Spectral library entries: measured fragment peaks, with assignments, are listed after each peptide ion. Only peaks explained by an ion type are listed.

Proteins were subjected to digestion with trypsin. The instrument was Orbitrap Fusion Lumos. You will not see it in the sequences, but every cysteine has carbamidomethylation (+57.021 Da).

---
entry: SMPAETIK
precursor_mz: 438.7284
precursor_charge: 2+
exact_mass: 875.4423
MZ: [658.375, 191.085, 329.691, 561.323, 399.186, 129.102, 298.139, 490.286, 361.244, 169.097, 141.102, 219.079, 512.271, 640.363, 260.196, 472.274, 302.133, 284.122, 104.053, 231.097, 213.087, 201.088]
height: [9999, 6658, 6465, 3642, 3528, 2795, 2198, 1401, 1346, 1243, 1071, 827, 803, 801, 522, 521, 357, 296, 227, 214, 151, 135]
assignment: ["y6", "a2", "y6^2", "y5", "PAET internal", "y1-H2O", "PAE internal", "y4", "y3", "PA internal", "PA-CO internal", "b2", "PAETI internal", "y6-H2O", "y2", "y4-H2O", "AET internal", "AET-H2O internal", "M immonium", "ET internal", "ET-H2O internal", "AE internal"]
Confidence in the match: 0.99